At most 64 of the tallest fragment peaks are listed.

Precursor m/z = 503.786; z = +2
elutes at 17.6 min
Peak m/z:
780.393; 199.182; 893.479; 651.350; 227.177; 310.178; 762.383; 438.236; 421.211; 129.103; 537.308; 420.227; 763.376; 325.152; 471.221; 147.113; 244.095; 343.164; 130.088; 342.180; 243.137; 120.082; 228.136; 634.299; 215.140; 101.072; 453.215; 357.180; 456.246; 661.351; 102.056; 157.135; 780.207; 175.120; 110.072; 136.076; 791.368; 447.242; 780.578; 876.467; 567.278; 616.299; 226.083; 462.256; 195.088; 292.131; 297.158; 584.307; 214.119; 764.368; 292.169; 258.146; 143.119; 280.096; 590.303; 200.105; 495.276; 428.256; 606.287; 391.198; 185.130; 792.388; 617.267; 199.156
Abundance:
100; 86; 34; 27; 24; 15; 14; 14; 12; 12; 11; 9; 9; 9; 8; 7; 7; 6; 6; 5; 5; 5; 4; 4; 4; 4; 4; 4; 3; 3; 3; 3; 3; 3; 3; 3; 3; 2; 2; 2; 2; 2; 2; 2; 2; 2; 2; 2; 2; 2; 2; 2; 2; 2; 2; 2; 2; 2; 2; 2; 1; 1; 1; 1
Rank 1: LLENVQYK
Assignment confidence: secure
Modifications: none | Elemental formula: C46H75N11O14 | Cleavages seen: 7 of 7 | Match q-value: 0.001 | Protein: Alkyl hydroperoxide reductase C (C3Y92_16600, A0A4P6HPY9)
Peak assignments:
  101.072 imm Q
  102.056 imm E
  129.103 y1-18
  130.088 y1-17
  136.076 imm Y
  147.113 y1
  199.182 a2
  214.119 int(NV)
  215.140 int(LE-28)
  226.083 int(EN-18)
  227.177 b2
  228.136 int(VQ)
  243.137 int(LE)
  244.095 int(EN)
  292.131 int(QY)
  292.169 y2-18
  310.178 y2
  325.152 int(ENV-18)
  342.180 int(NVQ)
  343.164 int(ENV)
  357.180 int(LEN)
  391.198 int(VQY)
  420.227 y3-18
  421.211 y3-17
  438.236 y3
  447.242 y7(2+)
  456.246 int(LENV)
  471.221 int(ENVQ)
  495.276 prec-17(2+)
  537.308 y4
  651.350 y5
  762.383 y6-18
  780.393 y6
  893.479 y7

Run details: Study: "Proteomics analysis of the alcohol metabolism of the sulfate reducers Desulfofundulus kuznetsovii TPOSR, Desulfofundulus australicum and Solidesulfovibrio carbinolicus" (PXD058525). The sample: material: cells; genotype: wild type; treatment: electron donor: ethanol; dose: 20 mM; medium: sulfate basal medium with cobalt and vitamin B12; time: mid-exponential phase. enzyme=trypsin. MS/MS on Orbitrap Exploris 480, fragmentation by HCD.